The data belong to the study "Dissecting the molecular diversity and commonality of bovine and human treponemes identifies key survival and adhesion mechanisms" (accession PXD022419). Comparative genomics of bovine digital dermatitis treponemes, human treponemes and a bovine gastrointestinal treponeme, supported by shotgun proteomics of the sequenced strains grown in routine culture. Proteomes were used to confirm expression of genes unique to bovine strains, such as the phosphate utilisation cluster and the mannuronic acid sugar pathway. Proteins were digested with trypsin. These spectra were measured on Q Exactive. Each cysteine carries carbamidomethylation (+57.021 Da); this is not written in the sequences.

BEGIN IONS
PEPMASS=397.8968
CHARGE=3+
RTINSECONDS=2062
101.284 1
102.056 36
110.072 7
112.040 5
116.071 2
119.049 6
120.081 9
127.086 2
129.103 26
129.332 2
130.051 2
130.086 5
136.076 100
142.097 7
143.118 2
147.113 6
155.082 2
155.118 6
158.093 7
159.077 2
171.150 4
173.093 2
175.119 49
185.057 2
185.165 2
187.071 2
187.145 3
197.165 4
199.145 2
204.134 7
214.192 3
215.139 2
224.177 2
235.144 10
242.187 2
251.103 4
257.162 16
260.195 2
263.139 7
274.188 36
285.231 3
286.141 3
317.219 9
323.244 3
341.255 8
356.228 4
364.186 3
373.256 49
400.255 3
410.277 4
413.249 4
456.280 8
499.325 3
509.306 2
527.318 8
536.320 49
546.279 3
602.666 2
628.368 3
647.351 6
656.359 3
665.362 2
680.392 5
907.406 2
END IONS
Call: KIVDAEYVVR
Posterior probability: 99%
Mods: none
Theoretical neutral mass: 1190.6659 Da
Cleavages seen: 8 of 9
Protein: Pyruvate, phosphate dikinase (TPE_0041, S6A7R4)
Measured neutral mass: 1190.669 Da
Marked peaks:
  175.119 y1+ +R
  274.188 y2+ +V
  373.256 y3+ +V
  536.320 y4+ +Y
  665.362 y5+ +E
  242.187 b2+ +KI
  341.255 b3+ +V
  456.280 b4+ +D
  527.318 b5+ +A
  656.359 b6+ +E
  158.093 y1-NH3+
  257.162 y2-NH3+
  356.228 y3-NH3+
  647.351 y5-H2O+
  224.177 b2-H2O+
  323.244 b3-H2O+
  509.306 b5-H2O+
  214.192 a2+
  499.325 a5+
  628.368 a6+
  159.077 internal-DA-CO
  171.150 internal-VV-CO
  187.071 internal-DA
  199.145 internal-VV
  235.144 internal-YV-CO
  263.139 internal-YV
  286.141 internal-VDA
  102.056 immonium E
  136.076 immonium Y